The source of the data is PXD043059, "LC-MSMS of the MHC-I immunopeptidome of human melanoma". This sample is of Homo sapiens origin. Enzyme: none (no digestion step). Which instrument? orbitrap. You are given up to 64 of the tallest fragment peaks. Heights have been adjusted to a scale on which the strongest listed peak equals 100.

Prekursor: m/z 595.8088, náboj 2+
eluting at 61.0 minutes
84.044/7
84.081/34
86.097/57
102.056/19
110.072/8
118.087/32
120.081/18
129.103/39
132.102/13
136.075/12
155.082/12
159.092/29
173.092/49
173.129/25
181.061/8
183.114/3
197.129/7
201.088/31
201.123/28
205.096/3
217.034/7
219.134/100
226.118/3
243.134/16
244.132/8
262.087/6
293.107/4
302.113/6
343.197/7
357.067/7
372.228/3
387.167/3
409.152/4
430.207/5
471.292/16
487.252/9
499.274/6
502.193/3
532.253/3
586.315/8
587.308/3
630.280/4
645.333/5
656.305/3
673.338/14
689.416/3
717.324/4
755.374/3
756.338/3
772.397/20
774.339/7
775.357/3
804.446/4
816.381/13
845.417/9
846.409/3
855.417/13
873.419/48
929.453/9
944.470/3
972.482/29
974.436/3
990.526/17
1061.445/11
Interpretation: AEWDKSGVVTV
Estimated probability: 99%
Close rivals: none found
PTMs: none | Chemical formula: C53H83N13O18 | Monoisotopic mass: 1189.5979 Da | Matched intensity: 57% | Precursor neutral mass: 1189.603 Da
Peak labels: 84.044 Imm-E-H2O; 84.081 Imm-K-NH3; 102.056 Imm-E; 118.087 y1; 159.092 Imm-W; 173.092 a2; 201.088 b2; 201.123 y2-H2O; 219.134 y2; 302.113 WD internal; 343.197 SGVV internal; 387.167 b3; 430.207 WDK internal; 487.252 y9-NH3²⁺; 502.193 b4; 630.280 b5; 689.416 y7; 717.324 b6; 756.338 b7-H2O; 774.339 b7; 804.446 y8; 845.417 a8; 855.417 b8-H2O; 873.419 b8; 972.482 b9; 990.526 y9